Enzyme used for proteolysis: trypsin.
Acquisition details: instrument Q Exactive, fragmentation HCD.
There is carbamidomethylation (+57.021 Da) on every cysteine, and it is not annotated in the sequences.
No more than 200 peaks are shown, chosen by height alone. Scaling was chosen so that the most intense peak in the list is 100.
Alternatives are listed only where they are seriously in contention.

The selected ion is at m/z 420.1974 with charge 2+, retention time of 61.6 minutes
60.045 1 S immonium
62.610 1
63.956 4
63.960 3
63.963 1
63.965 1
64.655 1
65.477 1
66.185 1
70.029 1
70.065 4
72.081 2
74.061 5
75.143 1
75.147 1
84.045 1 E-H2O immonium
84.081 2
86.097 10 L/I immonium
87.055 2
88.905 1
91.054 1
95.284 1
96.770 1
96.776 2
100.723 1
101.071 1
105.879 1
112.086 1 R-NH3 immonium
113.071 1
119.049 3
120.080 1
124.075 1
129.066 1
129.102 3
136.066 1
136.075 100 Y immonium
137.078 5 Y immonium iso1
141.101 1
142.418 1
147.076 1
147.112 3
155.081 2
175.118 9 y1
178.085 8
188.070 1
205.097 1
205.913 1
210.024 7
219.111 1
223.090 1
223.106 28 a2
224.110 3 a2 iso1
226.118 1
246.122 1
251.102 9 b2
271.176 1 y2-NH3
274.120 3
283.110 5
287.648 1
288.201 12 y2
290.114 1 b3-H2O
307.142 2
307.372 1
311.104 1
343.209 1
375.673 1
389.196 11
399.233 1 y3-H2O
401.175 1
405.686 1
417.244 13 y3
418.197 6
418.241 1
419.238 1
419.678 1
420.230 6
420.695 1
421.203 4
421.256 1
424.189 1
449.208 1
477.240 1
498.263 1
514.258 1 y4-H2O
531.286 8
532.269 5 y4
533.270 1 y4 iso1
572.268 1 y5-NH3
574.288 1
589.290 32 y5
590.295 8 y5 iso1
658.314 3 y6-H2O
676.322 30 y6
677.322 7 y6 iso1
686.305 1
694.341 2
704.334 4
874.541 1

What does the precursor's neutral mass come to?
M = (m/z − 1.00728) × 2 = 838.380 Da.

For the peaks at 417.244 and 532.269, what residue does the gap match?
The gap amounts to 115.025; the matching residue is asparagine (N) with deamidation at residue mass 115.027.

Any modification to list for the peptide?
Yes - deamidation on N4.

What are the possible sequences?
YSGN(+0.98)EIR [very strong]

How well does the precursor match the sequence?
m/z calculated: 420.1983. Resulting error: -2.2 ppm.

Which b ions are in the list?
b2.

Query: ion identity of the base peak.
m/z 136.075 is Y immonium: the immonium ion of tyrosine.

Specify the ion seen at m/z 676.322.
The ion observed at m/z 676.322 is y6. It represents the last 6 residues (SGNEIR), charge 1+.